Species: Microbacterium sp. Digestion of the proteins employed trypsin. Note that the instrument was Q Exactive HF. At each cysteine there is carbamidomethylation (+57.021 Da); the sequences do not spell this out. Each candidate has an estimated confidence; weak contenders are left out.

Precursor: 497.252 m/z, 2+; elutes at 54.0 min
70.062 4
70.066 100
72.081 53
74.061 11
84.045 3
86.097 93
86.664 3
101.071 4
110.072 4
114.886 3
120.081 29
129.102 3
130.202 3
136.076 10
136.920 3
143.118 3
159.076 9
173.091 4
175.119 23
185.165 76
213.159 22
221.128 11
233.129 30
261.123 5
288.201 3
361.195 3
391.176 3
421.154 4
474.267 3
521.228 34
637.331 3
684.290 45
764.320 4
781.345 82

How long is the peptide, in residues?
7 amino acid residues.

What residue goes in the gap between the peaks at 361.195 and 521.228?
The two peaks differ by 160.033; this matches cysteine (C) with carbamidomethylation, residue mass 160.031.

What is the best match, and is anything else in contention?
- VLPYCWR (secure)

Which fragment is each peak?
{"imm. P": 70.066, "imm. V": 72.081, "imm. L/I": 86.097, "imm. Y": 136.076, "y1": 175.119, "a2": 185.165, "b2": 213.159, "internal-PY-CO": 233.129, "internal-PY": 261.123, "y2": 361.195, "y5 2+": 391.176, "internal-PYC": 421.154, "y3": 521.228, "y4": 684.290, "y5-NH3": 764.320, "y5": 781.345}

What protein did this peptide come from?
Isoleucine--tRNA ligase (ileS, A0A4Y3QMR3, Microbacterium testaceum), residues 210 to 216 (not unique: other genes encoding it, 1).

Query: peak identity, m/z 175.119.
Ion: y1. m/z: 175.119. Corresponds to the last residue (R), charge 1+.